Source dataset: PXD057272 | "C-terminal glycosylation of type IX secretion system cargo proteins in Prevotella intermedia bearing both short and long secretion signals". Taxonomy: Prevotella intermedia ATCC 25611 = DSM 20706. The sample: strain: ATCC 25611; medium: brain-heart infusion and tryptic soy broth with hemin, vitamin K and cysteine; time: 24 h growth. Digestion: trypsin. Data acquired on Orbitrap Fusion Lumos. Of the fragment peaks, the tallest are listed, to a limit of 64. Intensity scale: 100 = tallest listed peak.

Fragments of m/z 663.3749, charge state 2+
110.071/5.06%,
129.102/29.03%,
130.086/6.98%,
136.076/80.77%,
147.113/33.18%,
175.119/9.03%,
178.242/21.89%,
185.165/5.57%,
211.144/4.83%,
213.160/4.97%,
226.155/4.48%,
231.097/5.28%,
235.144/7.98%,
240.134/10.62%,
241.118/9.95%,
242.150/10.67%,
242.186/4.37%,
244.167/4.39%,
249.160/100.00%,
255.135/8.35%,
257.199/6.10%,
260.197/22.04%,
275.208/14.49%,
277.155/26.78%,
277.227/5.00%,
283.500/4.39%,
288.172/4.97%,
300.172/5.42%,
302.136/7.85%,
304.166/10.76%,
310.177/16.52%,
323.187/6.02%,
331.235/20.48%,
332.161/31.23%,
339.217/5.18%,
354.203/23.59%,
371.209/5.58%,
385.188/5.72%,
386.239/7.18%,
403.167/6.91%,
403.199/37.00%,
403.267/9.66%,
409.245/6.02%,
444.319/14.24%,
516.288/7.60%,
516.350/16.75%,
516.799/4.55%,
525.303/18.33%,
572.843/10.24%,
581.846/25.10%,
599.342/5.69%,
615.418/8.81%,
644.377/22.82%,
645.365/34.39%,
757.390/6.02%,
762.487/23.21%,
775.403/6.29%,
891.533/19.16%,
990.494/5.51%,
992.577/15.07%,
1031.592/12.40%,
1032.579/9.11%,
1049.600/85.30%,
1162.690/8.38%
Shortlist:
  YLGTEFVLQKK, probability 99%
Modified residues: none
Theoretical neutral mass: 1324.7391 Da
Error: -2.9 ppm
Explained intensity: 58%
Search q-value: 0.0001
Order taken from the database: none
Labelled peaks: 129.102: y1-H2O, 130.086: y1-NH3, 136.076: imm. Y, 147.113: y1, 185.165: int(VL-CO), 213.160: int(VL), 231.097: int(TE), 242.150: int(LQ), 249.160: a2, 257.199: y2-H2O, 275.208: y2, 277.155: b2, 386.239: y3-NH3, 403.267: y3, 516.350: y4, 525.303: y9++, 572.843: y10-H2O++, 581.846: y10++, 615.418: y5, 762.487: y6, 891.533: y7, 992.577: y8, 1031.592: y9-H2O, 1032.579: y9-NH3, 1049.600: y9, 1162.690: y10